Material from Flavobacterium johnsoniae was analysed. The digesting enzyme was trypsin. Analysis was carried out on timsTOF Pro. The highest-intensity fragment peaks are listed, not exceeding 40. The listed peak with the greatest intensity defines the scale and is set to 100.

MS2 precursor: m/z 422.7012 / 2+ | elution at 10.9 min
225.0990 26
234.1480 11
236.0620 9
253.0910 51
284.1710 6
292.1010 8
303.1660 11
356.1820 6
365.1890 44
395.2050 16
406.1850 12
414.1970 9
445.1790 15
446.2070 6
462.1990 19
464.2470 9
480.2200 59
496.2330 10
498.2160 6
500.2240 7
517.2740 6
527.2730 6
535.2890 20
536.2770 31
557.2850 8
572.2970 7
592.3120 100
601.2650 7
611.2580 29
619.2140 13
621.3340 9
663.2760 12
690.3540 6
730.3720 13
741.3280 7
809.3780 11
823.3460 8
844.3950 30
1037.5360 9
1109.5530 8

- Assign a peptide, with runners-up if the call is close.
  DHGLGMSK, 0.90

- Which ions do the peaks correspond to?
  234.15 y(2) +SK | 365.19 y(3) +M | 535.29 y(5) +LG | 592.31 y(6) +G | 253.09 b(2) +DH | 480.22 b(5) +GLG | 611.26 b(6) +M | 517.27 y(5)-H2O | 356.18 y(7)-H2O^2 | 292.10 b(3)-H2O | 225.10 a(2) | 414.20 prec-NH3^2 | 844.40 prec

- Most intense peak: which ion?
  m/z 592.3120: y(6), the last 6 residues (GLGMSK), charge 1+.

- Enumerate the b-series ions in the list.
  b2, b5 and b6.